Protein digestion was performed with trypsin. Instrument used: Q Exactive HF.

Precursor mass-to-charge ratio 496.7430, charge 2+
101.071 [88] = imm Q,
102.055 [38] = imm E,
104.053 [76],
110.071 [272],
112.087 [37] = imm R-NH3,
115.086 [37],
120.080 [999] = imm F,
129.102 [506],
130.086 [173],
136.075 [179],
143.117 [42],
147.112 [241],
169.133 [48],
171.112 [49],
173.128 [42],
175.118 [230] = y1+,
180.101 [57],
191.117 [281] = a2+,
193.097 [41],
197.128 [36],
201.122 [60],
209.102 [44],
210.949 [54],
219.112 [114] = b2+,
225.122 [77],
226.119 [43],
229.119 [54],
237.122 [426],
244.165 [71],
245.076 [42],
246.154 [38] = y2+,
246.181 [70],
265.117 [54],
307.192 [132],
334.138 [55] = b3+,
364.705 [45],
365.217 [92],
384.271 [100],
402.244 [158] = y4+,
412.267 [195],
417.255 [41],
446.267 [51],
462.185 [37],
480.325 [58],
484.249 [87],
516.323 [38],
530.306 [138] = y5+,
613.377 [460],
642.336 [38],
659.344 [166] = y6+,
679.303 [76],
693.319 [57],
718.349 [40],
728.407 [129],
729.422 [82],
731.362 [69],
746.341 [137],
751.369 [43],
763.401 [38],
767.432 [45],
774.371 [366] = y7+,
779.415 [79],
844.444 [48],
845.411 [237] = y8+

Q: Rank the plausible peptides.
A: FADEQGVAR (very strong)

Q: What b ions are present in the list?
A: b2 and b3.

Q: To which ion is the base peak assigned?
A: What appears at m/z 120.080 is imm F, namely the immonium ion of phenylalanine.

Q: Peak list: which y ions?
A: y1, y2, y4, y5, y6, y7 and y8.